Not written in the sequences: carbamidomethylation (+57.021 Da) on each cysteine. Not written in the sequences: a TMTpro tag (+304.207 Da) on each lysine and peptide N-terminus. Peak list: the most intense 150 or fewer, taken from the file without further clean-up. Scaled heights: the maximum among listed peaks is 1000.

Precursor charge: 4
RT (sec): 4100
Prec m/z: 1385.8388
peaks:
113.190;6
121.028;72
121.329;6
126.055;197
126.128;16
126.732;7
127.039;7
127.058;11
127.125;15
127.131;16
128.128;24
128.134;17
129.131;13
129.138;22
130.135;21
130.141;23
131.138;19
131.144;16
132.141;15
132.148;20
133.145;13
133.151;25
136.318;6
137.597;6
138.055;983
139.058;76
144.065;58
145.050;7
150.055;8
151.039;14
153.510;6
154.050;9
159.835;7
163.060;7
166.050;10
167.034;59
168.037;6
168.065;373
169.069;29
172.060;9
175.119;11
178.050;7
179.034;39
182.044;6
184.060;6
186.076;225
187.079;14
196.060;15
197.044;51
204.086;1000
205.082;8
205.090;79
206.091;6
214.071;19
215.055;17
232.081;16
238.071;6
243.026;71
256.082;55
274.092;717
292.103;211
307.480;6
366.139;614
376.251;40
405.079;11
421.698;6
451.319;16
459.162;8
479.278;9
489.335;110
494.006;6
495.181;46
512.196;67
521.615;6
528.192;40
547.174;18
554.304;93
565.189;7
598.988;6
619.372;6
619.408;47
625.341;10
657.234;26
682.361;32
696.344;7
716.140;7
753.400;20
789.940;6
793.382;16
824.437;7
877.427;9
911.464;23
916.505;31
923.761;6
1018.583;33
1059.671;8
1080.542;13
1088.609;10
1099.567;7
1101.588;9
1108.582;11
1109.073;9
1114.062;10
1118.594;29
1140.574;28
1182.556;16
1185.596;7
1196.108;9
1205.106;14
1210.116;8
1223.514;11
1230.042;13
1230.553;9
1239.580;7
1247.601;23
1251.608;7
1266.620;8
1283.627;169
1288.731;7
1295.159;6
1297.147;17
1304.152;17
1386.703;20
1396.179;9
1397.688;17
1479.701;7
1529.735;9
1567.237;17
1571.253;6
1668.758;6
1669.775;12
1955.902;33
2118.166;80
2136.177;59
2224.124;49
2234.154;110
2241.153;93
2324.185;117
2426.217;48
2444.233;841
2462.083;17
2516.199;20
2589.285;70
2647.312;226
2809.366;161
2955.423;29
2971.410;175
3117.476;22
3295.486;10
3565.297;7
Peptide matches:
* ALPGGTDN(HexNAc5Hex6Fuc1NeuAc4)ASAASAAGAPGPQR picked at isotope +1 (prob. 90%)
Modifications: an N-glycan of composition HexNAc5Hex6Fuc1NeuAc4 on N8
Molecular formula: C213[13C]7H357N37[15N]2O124
Monoisotopic mass: 5538.3004 Da
Observed mass: 5539.326 Da (M+1 peak)
Marked peaks:
175.12	y1
554.30	y5
682.36	y7
753.40	y8
911.46	y10
1140.57	y13
376.25	b1
489.34	b2
916.51	b7
138.06	ox HexNAc fragment
144.07	ox HexNAc fragment
168.07	ox HexNAc-2H2O
186.08	ox HexNAc-H2O
204.09	ox HexNAc
274.09	ox NeuAc-H2O
292.10	ox NeuAc
366.14	ox HexHexNAc
512.20	ox HexHexNAcFuc
528.19	ox Hex2HexNAc
657.23	ox HexHexNAcNeuAc
1567.24	Y5(2+)
2241.15	Y0
2444.23	Y1
2647.31	Y2
2809.37	Y3
2971.41	Y4
126.13	tag reporter
127.13	tag reporter
127.13	tag reporter
128.13	tag reporter
128.13	tag reporter
129.13	tag reporter
129.14	tag reporter
130.14	tag reporter
130.14	tag reporter
131.14	tag reporter
131.14	tag reporter
132.14	tag reporter
132.15	tag reporter
133.15	tag reporter
133.15	tag reporter
139.06	ox HexNAc fragment+i
169.07	ox HexNAc-2H2O+i
187.08	ox HexNAc-H2O+i
205.09	ox HexNAc+i
206.09	ox HexNAc+2i

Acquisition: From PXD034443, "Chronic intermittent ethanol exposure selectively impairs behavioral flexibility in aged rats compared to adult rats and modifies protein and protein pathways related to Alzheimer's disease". Organism: Rattus norvegicus. Young adult (8 weeks) and aged (70 weeks) rats received ethanol or water by gavage every other day ten times, then were tested for spatial memory and behavioral flexibility. Hippocampal proteomes and phosphoproteomes were compared between ethanol- and water-treated rats within each age group using TMTpro multiplexing, with one plex per age group fractionated into many runs. The sample: material: hippocampus; time: aged (70 weeks old at start); extract: phosphopeptide enrichment; tmt mix: ethanol gavage and water gavage rats; fraction: 4. Proteolytic enzyme: trypsin. Acquisition was done on Q Exactive HF.